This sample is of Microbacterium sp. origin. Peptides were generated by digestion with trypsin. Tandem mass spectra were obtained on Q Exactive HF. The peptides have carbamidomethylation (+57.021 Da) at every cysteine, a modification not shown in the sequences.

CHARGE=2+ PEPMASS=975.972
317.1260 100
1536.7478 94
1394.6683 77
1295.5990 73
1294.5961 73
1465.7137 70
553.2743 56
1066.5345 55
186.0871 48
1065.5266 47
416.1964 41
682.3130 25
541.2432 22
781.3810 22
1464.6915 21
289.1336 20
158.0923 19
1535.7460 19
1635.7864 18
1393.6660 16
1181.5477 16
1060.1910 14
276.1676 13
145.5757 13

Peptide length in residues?
Residue count: 19.

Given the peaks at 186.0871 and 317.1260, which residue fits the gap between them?
The gap comes to 131.0389. The residue that fits is methionine (M), residue mass 131.0405.

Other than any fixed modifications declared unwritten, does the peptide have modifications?
Modifications to report: none.

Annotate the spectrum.
158.09: a2
186.09: b2
276.17: y2
289.13: a3
317.13: b3
416.20: b4
541.24: b6-17
553.27: y5
682.31: y6
781.38: y7
1065.53: y10
1066.53: y10 13C
1294.60: y12
1295.60: y12 13C
1393.67: y13
1464.69: y14
1535.75: y15

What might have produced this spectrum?
NAMVAAVNDGQVVEGGYTR, 0.99

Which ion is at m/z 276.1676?
The annotation at m/z 276.1676 is y2, which stands for the last 2 residues (TR), charge 1+.